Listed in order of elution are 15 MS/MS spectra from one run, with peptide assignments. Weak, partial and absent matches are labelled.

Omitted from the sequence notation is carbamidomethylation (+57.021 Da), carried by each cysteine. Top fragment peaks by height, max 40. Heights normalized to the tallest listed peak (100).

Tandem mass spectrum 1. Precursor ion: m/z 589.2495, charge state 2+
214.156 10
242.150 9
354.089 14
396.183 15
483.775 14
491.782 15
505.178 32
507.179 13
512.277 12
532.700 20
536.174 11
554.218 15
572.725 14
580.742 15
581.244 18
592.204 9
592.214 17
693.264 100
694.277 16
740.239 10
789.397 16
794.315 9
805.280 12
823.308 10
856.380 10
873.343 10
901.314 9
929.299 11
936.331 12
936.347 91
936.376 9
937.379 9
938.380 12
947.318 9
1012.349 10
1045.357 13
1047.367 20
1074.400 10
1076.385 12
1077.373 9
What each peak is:
mz,ion
505.178,y3 +Y[Phospho]SR
592.214,y4 +S
693.264,y5 +T
936.347,y7 +NE
532.700,y8^2 +Q
242.150,b2 +LQ
805.280,y6-17
1047.367,y8-17
214.156,a2
580.742,prec-17^2
581.244,prec-17^2+i
Possible identities:
* LQNETSY[Phospho]SR [very high, 99%]
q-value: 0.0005
Observed mass: 1176.484 Da

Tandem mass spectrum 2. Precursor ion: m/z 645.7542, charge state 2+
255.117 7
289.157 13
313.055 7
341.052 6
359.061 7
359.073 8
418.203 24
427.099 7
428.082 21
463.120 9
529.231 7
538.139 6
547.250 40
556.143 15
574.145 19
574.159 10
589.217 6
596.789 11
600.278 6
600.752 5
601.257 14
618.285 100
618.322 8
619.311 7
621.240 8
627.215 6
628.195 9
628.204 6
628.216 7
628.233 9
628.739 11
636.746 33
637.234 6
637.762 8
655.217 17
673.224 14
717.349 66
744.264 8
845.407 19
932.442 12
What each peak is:
mz,ion
289.157,y2 +NR
418.203,y3 +E
547.250,y4 +E
618.285,y5 +A
717.349,y6 +V
845.407,y7 +Q
932.442,y8 +S
359.061,b2 +Y[Phospho]D
574.159,b4 +SQ
673.224,b5 +V
744.264,b6 +A
529.231,y4-18
600.278,y5-18
601.257,y5-17
341.052,b2-18
428.082,b3-18
556.143,b4-18
655.217,b5-18
636.746,prec-18^2
637.234,prec-17^2
Possible identities:
* Y[Phospho]DSQVAEENR [very high, 99%]
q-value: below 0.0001
Observed mass: 1289.494 Da

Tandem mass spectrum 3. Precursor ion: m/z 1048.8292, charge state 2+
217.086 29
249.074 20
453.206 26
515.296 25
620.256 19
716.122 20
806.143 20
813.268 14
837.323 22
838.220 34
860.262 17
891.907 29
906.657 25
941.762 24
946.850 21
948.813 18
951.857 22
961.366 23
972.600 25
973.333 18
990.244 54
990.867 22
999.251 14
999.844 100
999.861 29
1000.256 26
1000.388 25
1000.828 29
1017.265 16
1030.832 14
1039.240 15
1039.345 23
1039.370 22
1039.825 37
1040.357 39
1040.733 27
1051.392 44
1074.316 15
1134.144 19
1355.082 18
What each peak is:
mz,ion
860.262,y8
453.206,b4
999.844,prec-98^2
1039.825,prec-18^2
Possible identities:
* HSLDS[Phospho]DEEEDDDDGGSS[Phospho]K [very low, 30%]
* HSLDS[Phospho]DEEEDDDDGGS[Phospho]SK [very low, 15%]
* something else [low, 55%]
Observed mass: 2095.644 Da

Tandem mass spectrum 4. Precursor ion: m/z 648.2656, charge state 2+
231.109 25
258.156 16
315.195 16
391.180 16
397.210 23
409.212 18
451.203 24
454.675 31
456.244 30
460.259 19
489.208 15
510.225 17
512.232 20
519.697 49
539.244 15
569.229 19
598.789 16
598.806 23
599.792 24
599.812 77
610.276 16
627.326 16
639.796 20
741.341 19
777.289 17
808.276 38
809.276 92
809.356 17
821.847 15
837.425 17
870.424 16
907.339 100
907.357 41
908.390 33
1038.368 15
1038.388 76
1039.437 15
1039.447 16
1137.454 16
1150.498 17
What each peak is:
mz,ion
808.276,y6
907.339,y7 +V
1038.388,y8 +M
519.697,y8^2
1137.454,y9 +V
569.229,y9^2
Possible identities:
* ASVMVY[Phospho]DDTSK [high, 85%]
* something else [very low, 15%]
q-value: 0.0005
Observed mass: 1294.517 Da

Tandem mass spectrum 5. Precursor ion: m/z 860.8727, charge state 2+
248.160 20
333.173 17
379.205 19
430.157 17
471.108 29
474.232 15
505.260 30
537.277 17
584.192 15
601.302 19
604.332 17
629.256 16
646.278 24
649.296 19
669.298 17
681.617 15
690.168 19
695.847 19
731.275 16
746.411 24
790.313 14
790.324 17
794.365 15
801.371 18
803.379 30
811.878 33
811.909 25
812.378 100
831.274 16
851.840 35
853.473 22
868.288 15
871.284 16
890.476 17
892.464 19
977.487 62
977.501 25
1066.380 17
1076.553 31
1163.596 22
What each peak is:
mz,ion
248.160,y2 +TK
505.260,y4 +QE
746.411,y6 +LQ
977.487,y9 +SGS
1076.553,y10 +V
1163.596,y11 +S
471.108,b4
831.274,b8
790.324,b9-98
811.878,prec-98^2
Possible identities:
* S[Phospho]TDSSSVSGSLQQETK [low, 40%]
* STDS[Phospho]SSVSGSLQQETK [very low, 25%]
* ST[Phospho]DSSSVSGSLQQETK [very low, 15%]
* STDSS[Phospho]SVSGSLQQETK [very low, 10%]
Observed mass: 1719.731 Da

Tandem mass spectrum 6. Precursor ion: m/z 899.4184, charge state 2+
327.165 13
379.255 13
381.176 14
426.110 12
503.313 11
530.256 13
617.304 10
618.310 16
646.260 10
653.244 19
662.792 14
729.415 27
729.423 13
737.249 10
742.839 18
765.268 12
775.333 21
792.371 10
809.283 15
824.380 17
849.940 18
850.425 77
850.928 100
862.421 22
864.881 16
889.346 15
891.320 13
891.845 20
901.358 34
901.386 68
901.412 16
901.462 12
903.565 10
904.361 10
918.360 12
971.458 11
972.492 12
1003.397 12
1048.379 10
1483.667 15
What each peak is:
mz,ion
503.313,y4
729.415,y6 +PE
901.462,y8 +GD
1483.667,y13
530.256,b5
850.425,prec-98^2
850.928,prec-98^2+i
Possible identities:
* NTVSQSIS[Phospho]GDPEIDKK [low, 60%]
* NTVSQS[Phospho]ISGDPEIDKK [very low, 30%]
Observed mass: 1796.822 Da

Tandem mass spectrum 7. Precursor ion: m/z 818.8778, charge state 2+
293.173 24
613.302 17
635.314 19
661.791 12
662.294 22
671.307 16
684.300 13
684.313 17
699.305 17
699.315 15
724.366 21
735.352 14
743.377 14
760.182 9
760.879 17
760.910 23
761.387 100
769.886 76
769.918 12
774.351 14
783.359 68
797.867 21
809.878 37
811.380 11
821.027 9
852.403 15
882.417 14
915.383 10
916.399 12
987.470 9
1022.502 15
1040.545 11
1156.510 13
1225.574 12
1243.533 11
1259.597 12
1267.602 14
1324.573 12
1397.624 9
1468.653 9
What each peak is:
mz,ion
684.300,y6
1156.510,y10
1243.533,y11 +S
1397.624,y13 +GP
699.315,y13^2
1468.653,y14 +A
783.359,y15^2 +P
852.403,b9
661.791,y12-18^2
662.294,y12-17^2
774.351,y15-18^2
769.886,prec-98^2
809.878,prec-18^2
Possible identities:
* APAGPSLEETSVSS[Phospho]PK [low, 55%]
* APAGPSLEETSVS[Phospho]SPK [very low, 15%]
* APAGPSLEETS[Phospho]VSSPK [very low, 15%]
Observed mass: 1635.741 Da

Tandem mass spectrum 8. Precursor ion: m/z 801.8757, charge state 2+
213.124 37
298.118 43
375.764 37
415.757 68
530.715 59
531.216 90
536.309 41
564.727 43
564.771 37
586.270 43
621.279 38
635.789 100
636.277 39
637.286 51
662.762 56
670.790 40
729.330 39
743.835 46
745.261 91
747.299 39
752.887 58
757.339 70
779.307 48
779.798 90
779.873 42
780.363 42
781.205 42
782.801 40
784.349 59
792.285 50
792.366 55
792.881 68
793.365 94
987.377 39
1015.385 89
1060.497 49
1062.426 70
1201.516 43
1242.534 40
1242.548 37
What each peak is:
mz,ion
1015.385,b7
564.727,b8^2 +I
621.279,b9^2 +L
1201.516,y9-17
743.835,y11-17^2
987.377,a7
752.887,prec-98^2
792.881,prec-18^2
793.365,prec-17^2
Possible identities:
* VREEY[Phospho]EEILNTK [high, 90%]
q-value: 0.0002
Observed mass: 1601.737 Da

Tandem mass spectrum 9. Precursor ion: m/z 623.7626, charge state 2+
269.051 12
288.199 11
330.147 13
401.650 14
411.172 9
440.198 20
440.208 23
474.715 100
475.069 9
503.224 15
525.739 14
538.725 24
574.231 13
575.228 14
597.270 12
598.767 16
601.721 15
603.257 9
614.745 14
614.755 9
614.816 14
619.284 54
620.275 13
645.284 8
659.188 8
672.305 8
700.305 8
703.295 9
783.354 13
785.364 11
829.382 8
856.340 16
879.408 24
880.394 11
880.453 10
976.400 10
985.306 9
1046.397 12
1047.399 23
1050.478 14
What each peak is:
mz,ion
619.284,y4
879.408,y6 +PY
440.208,y6^2
1046.397,y7 +S[Phospho]
574.231,y8^2 +T
474.715,y7-98^2
614.755,prec-18^2
Possible identities:
* VTS[Phospho]PYWEER [very high, 98%]
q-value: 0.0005
Observed mass: 1245.511 Da

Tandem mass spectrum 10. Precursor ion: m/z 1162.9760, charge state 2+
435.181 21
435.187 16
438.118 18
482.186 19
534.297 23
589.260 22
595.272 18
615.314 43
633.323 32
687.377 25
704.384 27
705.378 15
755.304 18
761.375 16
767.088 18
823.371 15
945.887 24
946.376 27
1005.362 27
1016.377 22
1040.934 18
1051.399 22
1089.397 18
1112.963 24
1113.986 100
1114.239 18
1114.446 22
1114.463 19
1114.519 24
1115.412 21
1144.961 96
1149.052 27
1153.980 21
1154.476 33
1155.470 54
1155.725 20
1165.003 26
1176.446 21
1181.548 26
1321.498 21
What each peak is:
mz,ion
1089.397,y10
1176.446,y11 +S
945.887,y19^2
435.187,b4
633.323,b6 +VV
761.375,b8 +AG
615.314,b6-18
1113.986,prec-98^2
1153.980,prec-18^2
1154.476,prec-17^2
Possible identities:
* ADFTVVAGDEGSSTTGGSS[Phospho]EENK [very low, 25%]
* ADFTVVAGDEGSSTTGGS[Phospho]SEENK [very low, 20%]
* ADFTVVAGDEGSSTT[Phospho]GGSSEENK [very low, 5%]
* something else [low, 50%]
Observed mass: 2323.937 Da

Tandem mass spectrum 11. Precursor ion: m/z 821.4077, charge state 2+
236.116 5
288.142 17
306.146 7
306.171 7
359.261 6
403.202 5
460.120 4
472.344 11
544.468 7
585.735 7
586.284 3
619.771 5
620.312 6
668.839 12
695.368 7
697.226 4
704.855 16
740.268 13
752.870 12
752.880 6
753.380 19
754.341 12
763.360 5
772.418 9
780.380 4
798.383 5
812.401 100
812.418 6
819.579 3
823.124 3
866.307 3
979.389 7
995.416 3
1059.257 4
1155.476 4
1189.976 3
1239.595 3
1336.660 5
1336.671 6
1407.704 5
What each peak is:
mz,ion
359.261,y3 +LVK
472.344,y4 +I
1239.595,y10
620.312,y10^2
1336.660,y11 +P
668.839,y11^2
1407.704,y12 +A
752.880,y13^2 +P
403.202,b4
798.383,b8
585.735,b10^2 +Y[Phospho]E
288.142,b3-18
780.380,b8-18
772.418,prec-98^2
812.401,prec-18^2
Possible identities:
* HPAPPPSNY[Phospho]EILVK [very high, 98%]
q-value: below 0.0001
Observed mass: 1640.801 Da

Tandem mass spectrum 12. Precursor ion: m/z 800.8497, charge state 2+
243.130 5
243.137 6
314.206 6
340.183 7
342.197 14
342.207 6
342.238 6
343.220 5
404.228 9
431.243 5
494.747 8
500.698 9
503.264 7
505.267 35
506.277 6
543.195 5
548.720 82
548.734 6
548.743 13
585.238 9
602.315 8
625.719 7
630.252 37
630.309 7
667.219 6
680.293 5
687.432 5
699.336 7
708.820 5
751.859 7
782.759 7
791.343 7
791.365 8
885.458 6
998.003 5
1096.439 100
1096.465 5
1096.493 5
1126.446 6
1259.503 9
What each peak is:
mz,ion
1096.439,y9
548.720,y9^2
1259.503,y10 +Y
630.252,y10^2
243.137,b2 +EL
342.207,b3 +V
505.267,b4 +Y
602.315,b5 +P
314.206,a3
751.859,prec-98^2
667.219,int(PPDY[Phospho]N)
Possible identities:
* ELVYPPDY[Phospho]NPEGK [high, 90%]
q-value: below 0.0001
Observed mass: 1599.685 Da

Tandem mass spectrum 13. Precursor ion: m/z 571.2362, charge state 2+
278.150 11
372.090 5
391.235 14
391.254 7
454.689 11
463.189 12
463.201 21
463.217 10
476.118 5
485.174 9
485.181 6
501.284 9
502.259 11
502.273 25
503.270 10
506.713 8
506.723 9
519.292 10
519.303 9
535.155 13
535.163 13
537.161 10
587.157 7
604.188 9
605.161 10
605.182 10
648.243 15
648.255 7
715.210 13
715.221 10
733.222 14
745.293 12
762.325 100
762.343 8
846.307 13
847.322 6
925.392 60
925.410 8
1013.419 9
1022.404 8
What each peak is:
mz,ion
278.150,y2 +MK
391.235,y3 +L
519.292,y4 +Q
762.325,y5 +Y[Phospho]
925.392,y6 +Y
463.201,y6^2
506.713,y7^2 +S
501.284,y4-18
502.273,y4-17
745.293,y5-17
454.689,y6-17^2
605.161,b4-18
733.222,b5-18
846.307,b6-18
485.181,int(Y[Phospho]QL)
535.155,int(YY[Phospho]Q)
648.243,int(YY[Phospho]QL)
Possible identities:
* ESYY[Phospho]QLMK [very high, 99%]
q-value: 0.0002
Observed mass: 1140.458 Da

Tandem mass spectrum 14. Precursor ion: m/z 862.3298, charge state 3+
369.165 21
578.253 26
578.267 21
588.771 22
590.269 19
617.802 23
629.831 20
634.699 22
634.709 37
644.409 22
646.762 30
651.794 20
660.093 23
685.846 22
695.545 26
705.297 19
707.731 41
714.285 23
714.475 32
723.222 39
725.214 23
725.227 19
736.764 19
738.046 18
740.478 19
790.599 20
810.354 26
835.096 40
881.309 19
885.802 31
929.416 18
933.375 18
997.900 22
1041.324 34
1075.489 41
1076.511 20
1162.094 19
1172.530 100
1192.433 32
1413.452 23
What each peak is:
mz,ion
590.269,y4
705.297,y5 +D
1075.489,y8 +EQL
1172.530,y9 +P
723.222,b5
1041.324,b8 +GTC
1413.452,b11 +QDE
929.416,y7-17
578.253,y9-17^2
Possible identities:
* NSFY[Phospho]MGTCQDEPEQLDDWNR [high, 90%]
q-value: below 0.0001
Observed mass: 2583.968 Da

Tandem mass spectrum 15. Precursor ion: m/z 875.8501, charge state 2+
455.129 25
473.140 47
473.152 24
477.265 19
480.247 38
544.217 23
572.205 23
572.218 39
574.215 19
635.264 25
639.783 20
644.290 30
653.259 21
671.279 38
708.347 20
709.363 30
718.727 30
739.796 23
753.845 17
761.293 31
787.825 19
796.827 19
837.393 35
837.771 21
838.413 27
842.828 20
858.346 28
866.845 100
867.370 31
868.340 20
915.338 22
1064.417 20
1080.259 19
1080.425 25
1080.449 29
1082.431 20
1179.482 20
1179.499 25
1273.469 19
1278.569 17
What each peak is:
mz,ion
480.247,y4
708.347,y6 +DI
837.393,y7 +E
1080.425,y8 +Y[Phospho]
1179.499,y9 +V
1278.569,y10 +V
639.783,y10^2
761.293,y11^2 +Y[Phospho]
796.827,y12^2 +A
473.140,b4
572.205,b5 +V
671.279,b6 +V
787.825,y12-18^2
455.129,b4-18
653.259,b6-18
544.217,a5
866.845,prec-18^2
Possible identities:
* GTAY[Phospho]VVY[Phospho]EDIFDAK [high, 90%]
Observed mass: 1749.686 Da

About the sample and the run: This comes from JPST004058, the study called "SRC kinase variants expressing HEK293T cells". The sample material stems from Homo sapiens. Conditions of this sample: strain: HEK293T; material: cell lysate; extract: TiO2 phosphopeptide enrichment. The proteins had been digested by trypsin.